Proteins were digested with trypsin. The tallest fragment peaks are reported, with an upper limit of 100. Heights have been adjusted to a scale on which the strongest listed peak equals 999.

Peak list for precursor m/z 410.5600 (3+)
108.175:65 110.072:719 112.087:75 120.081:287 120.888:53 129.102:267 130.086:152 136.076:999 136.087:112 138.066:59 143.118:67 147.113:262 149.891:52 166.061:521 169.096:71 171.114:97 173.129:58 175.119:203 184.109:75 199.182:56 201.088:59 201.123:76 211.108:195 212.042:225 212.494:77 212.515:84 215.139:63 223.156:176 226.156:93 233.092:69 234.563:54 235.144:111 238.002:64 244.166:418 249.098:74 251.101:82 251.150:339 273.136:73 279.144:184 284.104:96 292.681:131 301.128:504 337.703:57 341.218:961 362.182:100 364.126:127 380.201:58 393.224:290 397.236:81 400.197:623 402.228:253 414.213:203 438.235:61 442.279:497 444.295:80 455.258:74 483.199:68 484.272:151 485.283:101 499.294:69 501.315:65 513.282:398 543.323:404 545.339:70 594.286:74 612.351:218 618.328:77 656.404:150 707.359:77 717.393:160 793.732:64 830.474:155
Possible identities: {"VYHIVYNPPK": 0.99}
Mods: none
Calculated mass: 1228.6604 Da
Precursor error: -1.8 ppm
Bonds covered: 8 of 9
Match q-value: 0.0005
Peak assignments: 147.113 = y1, 244.166 = y2, 341.218 = y3, 171.114 = y3²⁺, 455.258 = y4, 618.328 = y5, 717.393 = y6, 830.474 = y7, 484.272 = y8²⁺, 400.197 = b3, 513.282 = b4, 612.351 = b5, 129.102 = y1-H2O, 130.086 = y1-NH3, 226.156 = y2-H2O, 438.235 = y4-NH3, 235.144 = a2, 485.283 = a4, 223.156 = internal-HI-CO, 251.150 = internal-HI, 273.136 = internal-YH-CO, 301.128 = internal-YH, 414.213 = internal-YHI, 110.072 = immonium H, 136.076 = immonium Y